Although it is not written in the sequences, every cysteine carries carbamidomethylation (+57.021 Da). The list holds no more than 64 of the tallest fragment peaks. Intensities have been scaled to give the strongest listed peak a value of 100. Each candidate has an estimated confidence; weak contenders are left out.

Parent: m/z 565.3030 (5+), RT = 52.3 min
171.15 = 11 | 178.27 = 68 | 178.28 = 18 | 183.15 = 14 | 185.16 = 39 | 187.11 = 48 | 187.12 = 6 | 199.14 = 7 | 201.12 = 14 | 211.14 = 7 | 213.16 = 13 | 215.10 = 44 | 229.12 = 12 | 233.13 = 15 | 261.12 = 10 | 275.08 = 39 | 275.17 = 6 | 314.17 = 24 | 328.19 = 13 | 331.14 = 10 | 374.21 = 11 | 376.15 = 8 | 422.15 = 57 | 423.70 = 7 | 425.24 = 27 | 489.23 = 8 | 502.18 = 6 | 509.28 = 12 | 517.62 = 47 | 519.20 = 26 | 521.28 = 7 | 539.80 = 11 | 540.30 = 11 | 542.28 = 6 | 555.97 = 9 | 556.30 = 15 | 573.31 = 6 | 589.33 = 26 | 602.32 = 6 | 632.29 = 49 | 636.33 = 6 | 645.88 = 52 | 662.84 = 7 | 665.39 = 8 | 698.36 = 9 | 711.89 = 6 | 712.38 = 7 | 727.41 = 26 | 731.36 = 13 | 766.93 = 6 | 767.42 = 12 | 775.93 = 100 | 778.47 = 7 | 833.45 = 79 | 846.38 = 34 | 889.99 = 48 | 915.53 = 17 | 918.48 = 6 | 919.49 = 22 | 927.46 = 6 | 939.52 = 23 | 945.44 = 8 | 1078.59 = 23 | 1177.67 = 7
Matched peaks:
y2+ +QK: 275.17
y4+ +PH: 509.28
y5+ +R: 665.39
y6+ +L: 778.47
y7+ +H: 915.53
y8+ +Y: 1078.59
y8++: 539.80
y9+ +V: 1177.67
y9++: 589.33
y10++ +L: 645.88
y11++ +Y: 727.41
y12++ +P: 775.93
y12+++: 517.62
y13++ +D: 833.45
y13+++: 555.97
y14++ +I: 889.99
y15++ +V: 939.52
b2+ +NC: 275.08
b3+ +F: 422.15
b4+ +P: 519.20
b5+ +L: 632.29
b6+ +V: 731.36
b7+ +D: 846.38
b8+ +V: 945.44
y12-NH3++: 767.42
b4-NH3+: 502.18
VV-CO internal: 171.15
PL-CO internal: 183.15
LV-CO internal: 185.16
VD-CO internal: 187.11
VV internal: 199.14
ID-CO internal: 201.12
PL internal: 211.14
LV internal: 213.16
VD internal: 215.10
ID internal: 229.12
PY-CO internal: 233.13
PY internal: 261.12
VDV internal: 314.17
LVD internal: 328.19
PYL internal: 374.21
DPY internal: 376.15
PLVD internal: 425.24
IDPY internal: 489.23
y8++ M+1: 540.30
y13+++ M+1: 556.30
Interpretation: NCFPLVDVVIDPYLVYHLRPHQK
Reliability: near certain
Formula: C132H200N34O33S | Mass error: +1.7 ppm | Intensity explained: 84% | Bond coverage: 19 of 22 | Protein match: DNA repair and recombination protein RAD54B (RAD54B, Q9Y620) | Protein positions: 279-301 | Neutral mass: 2821.479 Da | Order not shown by the fragments: N1-C2, P20-H21, Q22-K23

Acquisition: Species in the dataset: Homo sapiens and Mus musculus. Sample conditions: genotype: JMJD5 wild type. Protease: trypsin. The fragmentation method was HCD, and the measurements were made on Orbitrap Fusion Lumos.